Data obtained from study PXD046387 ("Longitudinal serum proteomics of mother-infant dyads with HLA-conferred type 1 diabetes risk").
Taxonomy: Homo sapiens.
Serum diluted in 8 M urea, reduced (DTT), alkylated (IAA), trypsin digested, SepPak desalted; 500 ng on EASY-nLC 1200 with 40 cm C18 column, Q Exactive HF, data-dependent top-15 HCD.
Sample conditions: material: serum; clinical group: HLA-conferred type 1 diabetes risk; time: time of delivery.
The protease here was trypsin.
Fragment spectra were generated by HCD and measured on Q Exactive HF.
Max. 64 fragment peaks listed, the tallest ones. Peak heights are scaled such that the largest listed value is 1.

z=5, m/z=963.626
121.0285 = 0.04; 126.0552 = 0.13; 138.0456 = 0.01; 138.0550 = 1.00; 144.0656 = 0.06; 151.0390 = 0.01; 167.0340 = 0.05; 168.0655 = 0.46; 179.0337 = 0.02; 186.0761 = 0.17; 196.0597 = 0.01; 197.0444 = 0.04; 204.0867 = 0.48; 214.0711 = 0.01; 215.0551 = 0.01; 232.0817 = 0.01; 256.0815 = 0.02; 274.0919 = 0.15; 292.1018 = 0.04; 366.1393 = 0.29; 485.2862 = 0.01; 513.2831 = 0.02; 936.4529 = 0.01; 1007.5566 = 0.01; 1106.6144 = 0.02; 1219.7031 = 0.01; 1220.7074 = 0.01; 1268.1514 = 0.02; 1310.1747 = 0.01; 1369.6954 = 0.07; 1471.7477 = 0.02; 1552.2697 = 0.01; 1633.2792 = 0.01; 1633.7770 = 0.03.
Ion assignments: y8 = 936.4529; b4 = 513.2831; b8 = 1007.5566; b9 +V = 1106.6144; b10 +I = 1219.7031; a4 = 485.2862; ox HexNAc fragment = 138.0550; ox HexNAc fragment = 144.0656; ox HexNAc-2H2O = 168.0655; ox HexNAc-H2O = 186.0761; ox HexNAc = 204.0867; ox NeuAc-H2O = 274.0919; ox NeuAc = 292.1018; ox HexHexNAc = 366.1393; Y0^2 = 1268.1514; Y1^2 = 1369.6954; Y3^2 = 1552.2697; Y4^2 = 1633.2792; b10 isotope = 1220.7074; Y4^2 isotope = 1633.7770
Top hit: VYIHPFHLVIHN(HexNAc5Hex6NeuAc1)ESTC(cam)EQLAK, probable
Modified residues: an N-glycan of composition HexNAc5Hex6NeuAc1 on N12 and carbamidomethylation on C16; Molecular formula: C202H317N37O95S; Theoretical neutral mass: 4813.0832 Da; Cleavages seen: 5 of 20; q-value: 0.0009; Source protein: Angiotensinogen (AGT, P01019); Order taken from the database: V1-H4, P5-L8, H11-E13, S14-K21